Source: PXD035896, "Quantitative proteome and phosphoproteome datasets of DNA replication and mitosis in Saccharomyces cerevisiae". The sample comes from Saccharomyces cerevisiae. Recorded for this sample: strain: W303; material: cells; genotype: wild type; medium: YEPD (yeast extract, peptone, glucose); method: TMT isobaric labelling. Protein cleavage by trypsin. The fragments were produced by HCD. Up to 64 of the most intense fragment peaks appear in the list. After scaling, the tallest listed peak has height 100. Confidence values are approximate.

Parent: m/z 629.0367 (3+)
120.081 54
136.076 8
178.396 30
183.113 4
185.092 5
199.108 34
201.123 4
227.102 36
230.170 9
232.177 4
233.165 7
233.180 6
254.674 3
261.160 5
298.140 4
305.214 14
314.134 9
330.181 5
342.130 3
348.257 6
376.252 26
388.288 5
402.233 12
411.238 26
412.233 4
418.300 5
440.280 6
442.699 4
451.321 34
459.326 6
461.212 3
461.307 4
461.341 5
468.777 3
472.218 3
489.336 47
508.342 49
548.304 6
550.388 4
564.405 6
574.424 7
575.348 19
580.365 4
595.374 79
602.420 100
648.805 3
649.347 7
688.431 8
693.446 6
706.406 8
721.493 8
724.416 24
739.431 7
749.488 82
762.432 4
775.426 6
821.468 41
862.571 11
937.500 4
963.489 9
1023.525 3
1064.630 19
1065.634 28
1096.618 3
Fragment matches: 451.321 = y1 | 508.342 = y2 | 254.674 = y2²⁺ | 595.374 = y3 | 724.416 = y4 | 821.468 = y5 | 411.238 = y5²⁺ | 1023.525 = y7 | 376.252 = b1 | 489.336 = b2 | 602.420 = b3 | 749.488 = b4 | 862.571 = b5 | 1064.630 = b7 | 706.406 = y4-H2O | 402.233 = y5-H2O²⁺ | 348.257 = a1 | 461.341 = a2 | 574.424 = a3 | 721.493 = a4 | 183.113 = int. LS-H2O | 199.108 = int. PE-CO | 201.123 = int. LS | 227.102 = int. PE | 233.165 = int. LF-CO | 261.160 = int. LF | 314.134 = int. PES | 342.130 = int. DPE | 120.081 = imm(F) | 305.214 = intact tag
Top candidate: (+304.21)-ALLFLSDPESGK(+304.21) (almost certain, 99%)
PTMs: a TMTpro tag on the N-terminus and a TMTpro tag on K12; Molecular formula: C74[13C]14H143N15[15N]4O25; Theoretical neutral mass: 1884.0854 Da; Precursor error: +1.5 ppm; Protein: Ubiquitin-binding protein CUE5 (CUE5, Q08412); Measured neutral mass: 1884.088 Da; Specificity: one end was not made by the enzyme